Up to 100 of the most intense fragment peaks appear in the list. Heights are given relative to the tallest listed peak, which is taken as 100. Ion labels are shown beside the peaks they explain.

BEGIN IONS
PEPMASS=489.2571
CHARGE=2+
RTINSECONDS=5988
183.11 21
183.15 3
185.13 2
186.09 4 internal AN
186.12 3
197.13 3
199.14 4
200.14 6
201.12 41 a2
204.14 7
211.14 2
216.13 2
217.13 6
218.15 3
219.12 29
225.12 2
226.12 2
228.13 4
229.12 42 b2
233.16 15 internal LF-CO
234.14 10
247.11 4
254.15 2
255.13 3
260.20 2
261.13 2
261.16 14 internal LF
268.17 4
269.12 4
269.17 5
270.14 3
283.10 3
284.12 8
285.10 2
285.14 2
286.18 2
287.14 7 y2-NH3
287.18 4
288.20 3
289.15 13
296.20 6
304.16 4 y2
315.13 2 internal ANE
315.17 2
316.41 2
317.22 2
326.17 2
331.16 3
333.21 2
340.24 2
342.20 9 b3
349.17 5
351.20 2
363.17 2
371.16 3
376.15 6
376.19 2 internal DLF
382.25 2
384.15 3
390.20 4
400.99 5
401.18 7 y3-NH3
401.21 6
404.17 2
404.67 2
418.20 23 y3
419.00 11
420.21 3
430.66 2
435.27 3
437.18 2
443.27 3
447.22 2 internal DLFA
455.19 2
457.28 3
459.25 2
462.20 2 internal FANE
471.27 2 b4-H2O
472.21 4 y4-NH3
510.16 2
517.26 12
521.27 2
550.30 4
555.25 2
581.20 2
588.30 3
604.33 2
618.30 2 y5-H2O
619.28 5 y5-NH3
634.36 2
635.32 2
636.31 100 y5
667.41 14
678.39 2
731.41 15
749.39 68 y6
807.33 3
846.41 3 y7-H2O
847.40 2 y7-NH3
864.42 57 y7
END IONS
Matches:
#1 LDLFANER, probability 99%
Theoretical neutral mass: 976.4978 Da
Precursor error: +1.9 ppm
Matched intensity: 56%
Bonds covered: 5 of 7
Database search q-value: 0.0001
Source protein: Fructose-1,6-bisphosphatase class 1 (fbp, Q8KFG8)
Position in protein: 68-75
Species: Chlorobaculum tepidum
Observed mass: 976.500 Da
Residues the ladder does not order: F4-A5, E7-R8

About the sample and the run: Organism of origin: Chlorobaculum tepidum TLS. Sample conditions: material: whole cell lysate; time: 40 hours post incubation. The proteins underwent trypsin digestion. Fragmentation: HCD.